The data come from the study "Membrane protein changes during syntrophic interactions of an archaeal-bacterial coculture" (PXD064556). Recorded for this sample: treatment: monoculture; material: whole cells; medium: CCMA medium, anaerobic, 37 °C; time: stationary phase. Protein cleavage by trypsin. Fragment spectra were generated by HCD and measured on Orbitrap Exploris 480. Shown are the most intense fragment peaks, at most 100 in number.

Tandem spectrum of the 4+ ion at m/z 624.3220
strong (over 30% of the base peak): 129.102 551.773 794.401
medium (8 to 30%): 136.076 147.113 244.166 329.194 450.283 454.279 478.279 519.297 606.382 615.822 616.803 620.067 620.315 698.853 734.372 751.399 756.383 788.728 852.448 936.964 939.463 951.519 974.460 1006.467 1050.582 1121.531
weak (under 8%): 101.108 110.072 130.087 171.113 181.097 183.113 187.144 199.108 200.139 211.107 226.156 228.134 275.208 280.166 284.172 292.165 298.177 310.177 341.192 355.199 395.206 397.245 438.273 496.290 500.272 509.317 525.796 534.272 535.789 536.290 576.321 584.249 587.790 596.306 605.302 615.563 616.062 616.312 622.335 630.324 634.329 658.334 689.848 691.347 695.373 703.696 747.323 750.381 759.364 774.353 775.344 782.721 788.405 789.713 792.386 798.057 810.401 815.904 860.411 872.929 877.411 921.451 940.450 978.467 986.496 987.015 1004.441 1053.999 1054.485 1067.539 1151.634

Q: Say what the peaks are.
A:
  147.113 y1
  275.208 y2
  438.273 y3
  695.373 y6
  810.401 y7
  1067.539 y9
  534.272 y9^2+
  634.329 y11^2+
  698.853 y12^2+
  734.372 y13^2+
  815.904 y14^2+
  872.929 y15^2+
  936.964 y16^2+
  703.696 y18^3+
  756.383 y20^3+
  794.401 y21^3+
  228.134 b2
  622.335 b6
  129.102 y1-H2O
  130.087 y1-NH3
  792.386 y7-H2O
  689.848 y12-H2O^2+
  211.107 b2-NH3
  605.302 b6-NH3
  200.139 a2
  620.067 precursor-NH3^4+
  395.206 GTHV internal
  101.108 imm K
  110.072 imm H
  136.076 imm Y
  620.315 precursor-NH3^4+ isotope

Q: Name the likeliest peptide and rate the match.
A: {"LNGTHVKNYAESLKEDADAYKK": "very strong, 99%"}
Probably co-isolated: KFNTEAWEPK (2+), giving y2 244.166, y5 630.324, b6 691.347, y6 759.364, y7 860.411, y8 974.460, b8 1006.467, y9 1121.531